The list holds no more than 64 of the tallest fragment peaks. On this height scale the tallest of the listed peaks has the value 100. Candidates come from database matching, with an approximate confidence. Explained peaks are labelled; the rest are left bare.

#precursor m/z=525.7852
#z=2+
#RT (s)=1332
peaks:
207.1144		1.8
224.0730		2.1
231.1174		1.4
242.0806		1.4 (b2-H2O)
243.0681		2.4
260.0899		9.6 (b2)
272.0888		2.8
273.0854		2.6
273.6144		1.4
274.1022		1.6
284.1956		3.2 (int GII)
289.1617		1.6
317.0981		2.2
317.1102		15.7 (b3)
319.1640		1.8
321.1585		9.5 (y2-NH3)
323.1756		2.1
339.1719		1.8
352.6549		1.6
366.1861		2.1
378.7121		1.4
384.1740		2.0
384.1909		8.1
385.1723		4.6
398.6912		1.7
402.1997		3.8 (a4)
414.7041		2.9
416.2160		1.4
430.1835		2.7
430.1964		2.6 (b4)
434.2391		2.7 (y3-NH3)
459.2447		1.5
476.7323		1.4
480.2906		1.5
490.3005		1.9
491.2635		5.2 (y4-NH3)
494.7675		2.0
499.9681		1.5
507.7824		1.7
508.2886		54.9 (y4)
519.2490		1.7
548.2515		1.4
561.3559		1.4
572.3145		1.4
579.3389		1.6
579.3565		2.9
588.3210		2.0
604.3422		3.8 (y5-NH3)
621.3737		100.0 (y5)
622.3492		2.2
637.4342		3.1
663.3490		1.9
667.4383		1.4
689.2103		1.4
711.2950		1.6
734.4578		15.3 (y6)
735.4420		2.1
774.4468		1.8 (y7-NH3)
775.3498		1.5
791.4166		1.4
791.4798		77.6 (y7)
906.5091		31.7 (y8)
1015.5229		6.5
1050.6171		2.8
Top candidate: [Carbamidomethyl]-SDGIIGLYR
How sure: 90%
Modifications: carbamidomethylation on the N-terminus | Molecular formula: C46H75N13O15 | Mass error: +5.0 ppm | Matched intensity: 77% | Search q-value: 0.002 | Residues whose order the peaks leave open: G6-R9

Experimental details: Digestion enzyme: trypsin. Tandem mass spectra were obtained on timsTOF Pro.